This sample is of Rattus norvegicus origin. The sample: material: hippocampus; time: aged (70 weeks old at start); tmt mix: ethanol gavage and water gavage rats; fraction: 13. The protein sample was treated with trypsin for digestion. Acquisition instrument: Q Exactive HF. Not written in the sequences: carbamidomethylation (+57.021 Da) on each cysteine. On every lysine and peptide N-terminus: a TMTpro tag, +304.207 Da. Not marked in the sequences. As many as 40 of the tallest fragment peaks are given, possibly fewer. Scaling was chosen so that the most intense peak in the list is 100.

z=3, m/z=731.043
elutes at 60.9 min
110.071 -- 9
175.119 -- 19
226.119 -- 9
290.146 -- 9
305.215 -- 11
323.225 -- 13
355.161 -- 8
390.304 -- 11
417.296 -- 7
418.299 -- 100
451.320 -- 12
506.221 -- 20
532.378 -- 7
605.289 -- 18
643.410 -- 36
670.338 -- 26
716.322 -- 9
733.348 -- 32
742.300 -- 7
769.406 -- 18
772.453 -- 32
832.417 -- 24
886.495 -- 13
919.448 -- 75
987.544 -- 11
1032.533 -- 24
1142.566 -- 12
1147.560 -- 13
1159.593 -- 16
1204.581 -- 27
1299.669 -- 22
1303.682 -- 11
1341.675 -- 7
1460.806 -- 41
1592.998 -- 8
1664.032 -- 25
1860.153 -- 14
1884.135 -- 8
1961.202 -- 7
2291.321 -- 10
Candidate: LPQENTGDISVQVSEDR, probability 0.99
Modifications: only the fixed ones | Elemental formula: C85[13C]7H152N24[15N]2O35 | Monoisotopic mass: 2190.1089 Da | Intensity explained: 68% | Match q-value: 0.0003 | Species: Rattus norvegicus | Observed mass: 2190.107 Da | Residues the ladder does not order: P2-Q3, S14-E15
Ion assignments: y_1 at 175.119; y_2 at 290.146; y_4 at 506.221; y_5 at 605.289; y_6 at 733.348; y_7 at 832.417; y_8 at 919.448; y_9 at 1032.533; y_10 at 1147.560; y_11 at 1204.581; b_1 at 418.299; b_3 at 643.410; b_4 at 772.453; b_5 at 886.495; b_6 at 987.544; b_8 at 1159.593; y_6-NH3 at 716.322; b_8-NH3 at 1142.566; a_1 at 390.304; int PQ at 226.119; int PQE at 355.161; intact tag at 305.215